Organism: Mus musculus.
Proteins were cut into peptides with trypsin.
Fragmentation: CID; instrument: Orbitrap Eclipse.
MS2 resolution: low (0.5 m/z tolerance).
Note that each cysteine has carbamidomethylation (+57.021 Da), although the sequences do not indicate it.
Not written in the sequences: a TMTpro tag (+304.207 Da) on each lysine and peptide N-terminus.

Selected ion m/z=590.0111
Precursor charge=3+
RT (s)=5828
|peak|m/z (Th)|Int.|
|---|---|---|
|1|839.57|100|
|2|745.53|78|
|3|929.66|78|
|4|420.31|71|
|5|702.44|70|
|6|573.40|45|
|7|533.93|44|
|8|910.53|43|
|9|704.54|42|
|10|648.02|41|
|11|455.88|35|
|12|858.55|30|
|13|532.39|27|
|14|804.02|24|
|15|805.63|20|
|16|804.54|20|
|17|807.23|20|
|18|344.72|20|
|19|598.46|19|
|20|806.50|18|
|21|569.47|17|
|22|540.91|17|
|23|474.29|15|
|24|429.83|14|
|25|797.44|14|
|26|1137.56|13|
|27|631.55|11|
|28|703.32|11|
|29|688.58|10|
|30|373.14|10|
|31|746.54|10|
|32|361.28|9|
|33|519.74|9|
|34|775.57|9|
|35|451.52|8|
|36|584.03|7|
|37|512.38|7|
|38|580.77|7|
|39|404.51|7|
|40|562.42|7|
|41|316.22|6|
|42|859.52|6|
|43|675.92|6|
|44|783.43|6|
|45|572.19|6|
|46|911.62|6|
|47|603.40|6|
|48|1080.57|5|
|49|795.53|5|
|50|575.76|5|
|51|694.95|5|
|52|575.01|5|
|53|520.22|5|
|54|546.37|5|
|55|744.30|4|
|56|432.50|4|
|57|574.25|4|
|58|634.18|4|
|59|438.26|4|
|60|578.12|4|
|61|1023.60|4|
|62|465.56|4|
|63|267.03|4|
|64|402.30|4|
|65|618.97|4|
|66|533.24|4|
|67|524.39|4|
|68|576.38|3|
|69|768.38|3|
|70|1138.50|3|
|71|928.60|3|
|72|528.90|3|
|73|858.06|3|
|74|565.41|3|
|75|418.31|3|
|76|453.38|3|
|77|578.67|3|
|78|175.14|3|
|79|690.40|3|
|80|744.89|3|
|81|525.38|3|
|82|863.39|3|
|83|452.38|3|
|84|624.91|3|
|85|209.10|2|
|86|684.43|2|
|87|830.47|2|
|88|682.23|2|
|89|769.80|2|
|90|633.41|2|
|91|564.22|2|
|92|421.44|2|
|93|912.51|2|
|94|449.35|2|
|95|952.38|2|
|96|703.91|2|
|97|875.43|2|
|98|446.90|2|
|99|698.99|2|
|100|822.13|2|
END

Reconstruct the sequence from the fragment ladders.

Precursor m/z 590.0111, charge 3+, neutral mass 1767.011 Da.

y series, reading in from the C-terminus, initial value water plus a proton (19.018):
y1 175.14: +156.12 = R
y2 361.28: +186.14 = W
y3 474.29: +113.01 = L/I
y4 573.40: +99.11 = V
y5 702.44: +129.04 = E
y6 839.57: +137.13 = H
y7 910.53: +70.96 = A
y8 1023.60: +113.07 = L/I
y9 1080.57: +56.97 = G
y10 1137.56: +56.99 = G
Gap between the last y ion and the whole peptide (MH+): 630.46 = maybe Y + Y, after taking off the terminal +304.21

b series, N-terminal residue first, counted from a proton (1.007):
b1 418.31: +417.30 = L/I with the terminal +304.21
b2 532.39: +114.08 = N
b3 631.55: +99.16 = V
b4 688.58: +57.03 = G
b5 745.53: +56.95 = G
b6 858.55: +113.02 = L/I
b7 929.66: +71.11 = A

Matched peptide: LNVGGLAHEVLWR. Calculated mass: 1767.012 Da. Caveat: nothing in these steps tells L from I.

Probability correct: 99%
Interpreted peaks:
y6	839.57
b5	745.53
b7	929.66
y6²⁺	420.31
y5	702.44
y4	573.40
b8²⁺	533.93
y7	910.53
b11²⁺	704.54
b10²⁺	648.02
y7²⁺	455.88
b6	858.55
b2	532.39
b4²⁺	344.72
b9²⁺	598.46
y10²⁺	569.47
y9²⁺	540.91
y3	474.29
b6²⁺	429.83
b12²⁺	797.44
y10	1137.56
b3	631.55
y5 M+1	703.32
b4	688.58
b5 M+1	746.54
y2	361.28
y8²⁺	512.38
b6 M+1	859.52
y12²⁺	675.92
y9	1080.57
y4 M+1	574.25
y8	1023.60
y11²⁺	618.97
b2 M+1	533.24
y10 M+1	1138.50
b1	418.31
y1	175.14
y5-H2O	684.43